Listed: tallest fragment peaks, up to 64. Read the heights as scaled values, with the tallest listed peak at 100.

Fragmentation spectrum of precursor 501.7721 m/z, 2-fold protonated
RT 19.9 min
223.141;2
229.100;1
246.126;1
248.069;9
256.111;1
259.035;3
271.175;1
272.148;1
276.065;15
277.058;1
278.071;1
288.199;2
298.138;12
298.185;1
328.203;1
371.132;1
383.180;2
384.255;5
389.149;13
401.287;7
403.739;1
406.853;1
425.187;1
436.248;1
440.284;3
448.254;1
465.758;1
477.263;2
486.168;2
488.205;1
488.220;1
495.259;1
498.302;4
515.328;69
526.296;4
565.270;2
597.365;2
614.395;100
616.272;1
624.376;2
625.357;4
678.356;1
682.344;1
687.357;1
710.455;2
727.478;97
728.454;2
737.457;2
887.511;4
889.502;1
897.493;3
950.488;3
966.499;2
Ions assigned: 288.199: y2 +LR | 401.287: y3 +L | 515.328: y4 +N | 614.395: y5 +V | 727.478: y6 +L | 887.511: y7 +C[+57.0215] | 276.065: b2 +DC[+57.0215] | 389.149: b3 +L | 488.220: b4 +V | 271.175: y2-NH3 | 384.255: y3-NH3 | 498.302: y4-NH3 | 597.365: y5-NH3 | 710.455: y6-NH3 | 371.132: b3-H2O | 248.069: a2 | 440.284: internal LVNL
Proposed sequence: DC[+57.0215]LVNLLR (99%)
Molecular formula: C42H75N13O13S
Monoisotopic mass: 1001.5328 Da
Error: -3.1 ppm
Share of listed intensity explained: 82%
Bond coverage: 6 of 7
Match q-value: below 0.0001
Protein: Magnesium transport protein CorA (Amuc_1204, B2URE4)
Position in protein: 201-208
Protein's organism: Akkermansia muciniphila
Observed mass: 1001.530 Da
Stretches of unproven order: L7-R8

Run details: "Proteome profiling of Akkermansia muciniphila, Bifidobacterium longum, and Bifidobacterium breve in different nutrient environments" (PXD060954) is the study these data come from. This sample is of Akkermansia muciniphila ATCC BAA-835 origin. The sample: strain: ATCC BAA-835; treatment: monoculture; medium: BHI base medium; material: cell pellet; time: 24 h. The digestion used trypsin. Recorded on timsTOF Pro.